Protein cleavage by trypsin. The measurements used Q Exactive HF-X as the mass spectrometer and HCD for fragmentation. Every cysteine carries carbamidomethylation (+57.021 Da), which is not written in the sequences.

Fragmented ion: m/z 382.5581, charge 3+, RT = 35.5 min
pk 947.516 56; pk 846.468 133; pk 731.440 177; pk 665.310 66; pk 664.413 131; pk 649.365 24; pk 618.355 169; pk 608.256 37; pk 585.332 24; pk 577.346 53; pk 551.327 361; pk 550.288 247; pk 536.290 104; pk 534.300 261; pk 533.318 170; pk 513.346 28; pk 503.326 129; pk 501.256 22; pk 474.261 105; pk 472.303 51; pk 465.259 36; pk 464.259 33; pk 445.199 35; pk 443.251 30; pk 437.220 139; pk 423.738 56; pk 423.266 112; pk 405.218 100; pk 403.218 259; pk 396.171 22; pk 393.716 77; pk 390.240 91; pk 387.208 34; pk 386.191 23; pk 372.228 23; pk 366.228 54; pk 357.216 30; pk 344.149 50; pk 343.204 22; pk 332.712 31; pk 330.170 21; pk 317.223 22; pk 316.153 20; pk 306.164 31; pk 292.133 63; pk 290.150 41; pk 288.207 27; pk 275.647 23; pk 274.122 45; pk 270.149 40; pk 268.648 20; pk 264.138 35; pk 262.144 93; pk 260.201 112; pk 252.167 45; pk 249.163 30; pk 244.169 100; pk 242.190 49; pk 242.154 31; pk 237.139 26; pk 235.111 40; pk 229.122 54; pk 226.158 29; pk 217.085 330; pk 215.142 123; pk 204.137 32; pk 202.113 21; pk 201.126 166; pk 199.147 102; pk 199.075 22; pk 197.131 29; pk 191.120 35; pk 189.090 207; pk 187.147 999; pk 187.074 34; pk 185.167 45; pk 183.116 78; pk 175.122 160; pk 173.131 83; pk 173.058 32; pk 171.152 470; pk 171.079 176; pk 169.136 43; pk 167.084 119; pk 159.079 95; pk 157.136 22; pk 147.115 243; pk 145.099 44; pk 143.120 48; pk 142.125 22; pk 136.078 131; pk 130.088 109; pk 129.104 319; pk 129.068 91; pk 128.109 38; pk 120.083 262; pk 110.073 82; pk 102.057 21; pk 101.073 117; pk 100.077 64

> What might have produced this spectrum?
VVTDLDLKDK
Chance of being right: 99%

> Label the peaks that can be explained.
147.115 y1 | 262.144 y2 | 390.240 y3 | 503.326 y4 | 252.167 y4(2+) | 618.355 y5 | 731.440 y6 | 366.228 y6(2+) | 846.468 y7 | 423.738 y7(2+) | 947.516 y8 | 474.261 y8(2+) | 199.147 b2 | 129.104 y1-18 | 130.088 y1-17 | 372.228 y3-18 | 357.216 y6-18(2+) | 465.259 y8-18(2+) | 171.152 a2 | 316.153 internal VTD | 330.170 internal TDL | 344.149 internal DLD | 445.199 internal TDLD